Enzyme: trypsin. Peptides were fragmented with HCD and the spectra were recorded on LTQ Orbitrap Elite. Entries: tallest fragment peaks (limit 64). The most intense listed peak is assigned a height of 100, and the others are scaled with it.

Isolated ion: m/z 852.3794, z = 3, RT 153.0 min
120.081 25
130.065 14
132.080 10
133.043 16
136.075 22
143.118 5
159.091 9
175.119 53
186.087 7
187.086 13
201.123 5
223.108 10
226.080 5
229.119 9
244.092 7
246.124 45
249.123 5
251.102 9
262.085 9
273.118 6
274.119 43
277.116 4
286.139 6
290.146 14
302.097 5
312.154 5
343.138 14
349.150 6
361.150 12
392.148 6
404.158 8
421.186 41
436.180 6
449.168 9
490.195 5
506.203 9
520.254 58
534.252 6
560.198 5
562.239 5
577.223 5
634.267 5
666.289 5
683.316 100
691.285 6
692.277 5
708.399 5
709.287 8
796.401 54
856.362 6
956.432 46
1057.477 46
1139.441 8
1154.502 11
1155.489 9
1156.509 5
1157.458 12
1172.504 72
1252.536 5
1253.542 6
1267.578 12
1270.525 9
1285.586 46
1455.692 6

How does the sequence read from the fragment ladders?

The precursor at m/z 852.3794, charge 3+, has a neutral mass of 2554.116 Da.

y ladder (C-terminus first), start = water + proton (19.018):
y1 175.119: +156.101 = R
y2 290.146: +115.027 = D
y3 421.186: +131.040 = M
y4 520.254: +99.068 = V
y5 683.316: +163.062 = Y
y6 796.401: +113.085 = L/I
y7 956.432: +160.031 = C(+57.02)
y8 1057.477: +101.045 = T
y9 1172.504: +115.027 = D
y10 1285.586: +113.082 = L/I
y12 1455.692: +170.106 = a gap that may be A + V, or G + L/I (this step gives no order)
The gap from the last y ion to the whole peptide (MH+) is 1099.43, which corresponds to a stretch that the mass alone does not identify

b ladder (N-terminus first), start = proton (1.007):
b2 274.119: +273.112 = a gap that may be C(+57.02) + L/I, or S + W (this step gives no order)
b3 361.150: +87.031 = S
b ion 709.287: +348.137 = a stretch that the mass alone does not identify
b ion 856.362: +147.075 = F
b ion 1157.458: +301.096 = a gap that may be D + W (this step gives no order)
b ion 1270.525: +113.067 = L/I

From b 856.362, y 1455.692 and the neutral mass: 244.08 = a gap that may be D + E, or M(+15.99) + P (this step gives no order)
From b 1157.458, y 1455.692 and the neutral mass: 57.02 = G

Result: <gap 273.112>S<gap 348.137>F<gap 244.08>GLLDTC(+57.02)LYVMDR, incomplete where a mass is shown. Read L as L or I.

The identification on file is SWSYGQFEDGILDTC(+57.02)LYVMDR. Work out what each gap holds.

273.112 Da is SW, whose residues add up to 273.111.
348.137 Da is YGQ, whose residues add up to 348.143.
244.08 Da is ED, whose residues add up to 244.070.
Peptide mass: 2554.114 Da (calculated).

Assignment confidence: 99%
Marked peaks: 120.081 -> F immonium; 133.043 -> C(cam) immonium; 136.075 -> Y immonium; 159.091 -> W immonium; 175.119 -> y1; 186.087 -> int. GQ; 201.123 -> int. LD-CO; 223.108 -> int. SY-CO; 229.119 -> int. LD; 246.124 -> a2; 249.123 -> int. FE-CO; 251.102 -> int. SY; 262.085 -> int. TC(+57.02); 273.118 -> y2-NH3; 274.119 -> b2; 277.116 -> int. FE; 286.139 -> int. DGI; 290.146 -> y2; 302.097 -> int. EDG; 343.138 -> b3-H2O; 349.150 -> int. YGQ; 361.150 -> b3; 404.158 -> y3-NH3; 421.186 -> y3; 436.180 -> int. SYGQ; 449.168 -> int. FEDG; 490.195 -> int. LDTC(+57.02); 506.203 -> b4-H2O; 520.254 -> y4; 666.289 -> y5-NH3; 683.316 -> y5; 691.285 -> b6-H2O; 709.287 -> b6; 796.401 -> y6; 856.362 -> b7; 956.432 -> y7; 1057.477 -> y8; 1139.441 -> b10-H2O; 1154.502 -> y9-H2O; 1157.458 -> b10; 1172.504 -> y9; 1267.578 -> y10-H2O; 1270.525 -> b11; 1285.586 -> y10; 1455.692 -> y12